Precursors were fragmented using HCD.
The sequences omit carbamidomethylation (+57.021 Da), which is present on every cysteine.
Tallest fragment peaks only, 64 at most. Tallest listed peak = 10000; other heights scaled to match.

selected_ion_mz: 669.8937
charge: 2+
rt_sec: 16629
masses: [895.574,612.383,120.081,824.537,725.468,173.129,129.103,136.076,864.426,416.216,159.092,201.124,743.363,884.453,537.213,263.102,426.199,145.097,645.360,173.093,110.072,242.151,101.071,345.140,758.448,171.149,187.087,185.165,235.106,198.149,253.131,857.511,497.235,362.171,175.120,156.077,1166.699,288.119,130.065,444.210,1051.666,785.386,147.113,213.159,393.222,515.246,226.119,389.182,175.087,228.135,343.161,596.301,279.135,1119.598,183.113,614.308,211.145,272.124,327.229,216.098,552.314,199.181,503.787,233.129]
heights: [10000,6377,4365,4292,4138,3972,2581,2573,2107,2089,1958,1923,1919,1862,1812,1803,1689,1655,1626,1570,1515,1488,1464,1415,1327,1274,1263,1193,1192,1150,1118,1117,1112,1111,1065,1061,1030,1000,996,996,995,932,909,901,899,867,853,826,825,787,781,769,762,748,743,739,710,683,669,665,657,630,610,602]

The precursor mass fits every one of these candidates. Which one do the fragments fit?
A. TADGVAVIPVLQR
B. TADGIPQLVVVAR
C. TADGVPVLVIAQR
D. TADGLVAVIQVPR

Which one? A, TADGVAVIPVLQR.

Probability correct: 99%
What each peak is:
ion	m/z
y1	175.12
y5	612.38
y6	725.47
y7	824.54
y8	895.57
y10	1051.67
y11	1166.70
b2	173.09
b3	288.12
b4	345.14
b5	444.21
b6	515.25
b7	614.31
b5-H2O	426.20
b6-H2O	497.24
b7-H2O	596.30
a2	145.10
a5	416.22
internal GVA	228.14
internal DGV	272.12
internal ADGV	343.16
immonium Q	101.07